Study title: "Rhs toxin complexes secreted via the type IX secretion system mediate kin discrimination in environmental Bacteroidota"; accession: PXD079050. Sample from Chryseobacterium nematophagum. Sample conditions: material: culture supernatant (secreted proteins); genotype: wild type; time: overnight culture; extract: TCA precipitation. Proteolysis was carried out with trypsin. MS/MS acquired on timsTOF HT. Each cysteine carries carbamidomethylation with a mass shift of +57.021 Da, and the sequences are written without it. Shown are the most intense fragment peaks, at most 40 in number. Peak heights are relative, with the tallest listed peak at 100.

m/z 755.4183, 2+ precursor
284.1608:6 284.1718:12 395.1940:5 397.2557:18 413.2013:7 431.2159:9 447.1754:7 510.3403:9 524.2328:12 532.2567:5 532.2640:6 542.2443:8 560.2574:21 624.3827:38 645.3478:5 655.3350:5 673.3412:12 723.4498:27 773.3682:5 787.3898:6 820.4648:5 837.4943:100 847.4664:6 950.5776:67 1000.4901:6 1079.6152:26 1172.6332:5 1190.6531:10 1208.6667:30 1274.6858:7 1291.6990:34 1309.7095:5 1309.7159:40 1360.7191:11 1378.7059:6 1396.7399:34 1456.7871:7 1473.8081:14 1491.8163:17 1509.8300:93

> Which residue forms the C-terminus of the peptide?
Lysine, i.e. K.

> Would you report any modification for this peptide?
No modification to report.

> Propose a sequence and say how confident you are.
LSTEEINVNILHK 99%

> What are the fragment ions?
284.16 b3-H2O; 284.17 y2; 397.26 y3; 413.20 b4-H2O; 431.22 b4; 447.18 internal STEE; 510.34 y4; 532.26 a5; 542.24 b5-H2O; 560.26 b5; 624.38 y5; 645.35 a6; 655.34 b6-H2O; 673.34 b6; 723.45 y6; 787.39 b7; 820.46 y7-NH3; 837.49 y7; 950.58 y8; 1000.49 b9; 1079.62 y9; 1190.65 y10-H2O; 1208.67 y10; 1291.70 y11-H2O; 1309.71 y11; 1396.74 y12; 1509.83 parent

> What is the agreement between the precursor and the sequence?
+1.4 ppm, based on a calculated m/z of 755.4172.

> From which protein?
Translation initiation factor IF-2 (infB, A0A3M7TCL1), residues 809 to 821.

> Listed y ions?
y2, y3, y4, y5, y6, y7, y8, y9, y10, y11 and y12.

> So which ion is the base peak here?
The peak at m/z 837.4943 comes from y7, that is, the last 7 residues (NVNILHK), charge 1+.